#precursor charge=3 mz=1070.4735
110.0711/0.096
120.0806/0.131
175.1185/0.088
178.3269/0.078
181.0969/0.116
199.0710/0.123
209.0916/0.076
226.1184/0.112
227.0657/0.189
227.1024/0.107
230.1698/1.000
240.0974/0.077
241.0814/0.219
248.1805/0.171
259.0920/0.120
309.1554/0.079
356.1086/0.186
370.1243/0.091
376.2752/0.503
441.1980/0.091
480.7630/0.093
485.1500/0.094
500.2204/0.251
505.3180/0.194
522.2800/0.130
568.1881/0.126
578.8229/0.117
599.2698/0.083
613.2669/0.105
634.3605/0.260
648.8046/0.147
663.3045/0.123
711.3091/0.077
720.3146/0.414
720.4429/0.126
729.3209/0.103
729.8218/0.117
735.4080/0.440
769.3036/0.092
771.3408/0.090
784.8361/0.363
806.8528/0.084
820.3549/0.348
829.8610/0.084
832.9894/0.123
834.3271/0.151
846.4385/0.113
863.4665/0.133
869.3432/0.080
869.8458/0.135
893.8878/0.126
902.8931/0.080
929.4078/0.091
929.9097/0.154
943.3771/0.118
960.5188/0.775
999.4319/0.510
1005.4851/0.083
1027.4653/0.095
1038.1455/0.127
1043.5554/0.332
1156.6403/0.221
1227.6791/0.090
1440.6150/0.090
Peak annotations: y1 = 376.2752, y2 = 505.3180, y3 = 634.3605, y4 = 735.4080, y5 = 863.4665, y6 = 960.5188, y6^2 = 480.7630, b10^2 = 769.3036, b12^2 = 869.3432, y5-17 = 846.4385, y7-98 = 1043.5554, y7-98^2 = 522.2800, y8-98 = 1156.6403, y8-98^2 = 578.8229, y9-98 = 1227.6791, b6-98 = 999.4319, b6-98^2 = 500.2204, b8-98^2 = 613.2669, b10-98^2 = 720.3146, b11-98^2 = 784.8361, b12-98^2 = 820.3549, b13-98^2 = 893.8878, b14-98^2 = 929.4078, int PE-18 = 209.0916, int PQ = 226.1184, int PE = 227.1024, int EE-18 = 241.0814, int EE = 259.0920, int PEVD = 441.1980, H immonium = 110.0711, F immonium = 120.0806, cleaved tag = 230.1698, b12^2 isotope = 869.8458, b14-98^2 isotope = 929.9097
Suggested sequence: (tmt)-HREC(mmts)ES(ph)PEVDEAFALT(ph)PQTEEK(tmt) [99%]
Modified residues: a TMT 6/10/11-plex tag on the N-terminus, methylthio (MMTS) blocking on C4, phosphorylation on S6, phosphorylation on T16 and a TMT 6/10/11-plex tag on K22
Calculated monoisotopic mass: 3208.3901 Da
Share of listed intensity explained: 71%
Bonds covered: 8 of 21
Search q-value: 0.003
Neutral mass: 3208.399 Da
Order taken from the database: H1-D10, E11-A12, F13-T16

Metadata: The sample is from Mus musculus. Experimental condition: strain: C57BL/6J; material: quadriceps muscle; extract: TiO2 phosphopeptide enrichment (acetyl-lysine flow-through); sex: female; mixed groups: young, aged, aged + Corylin, pooled reference. Enzymatic digestion was performed using trypsin. Instrument used: Orbitrap Fusion Lumos.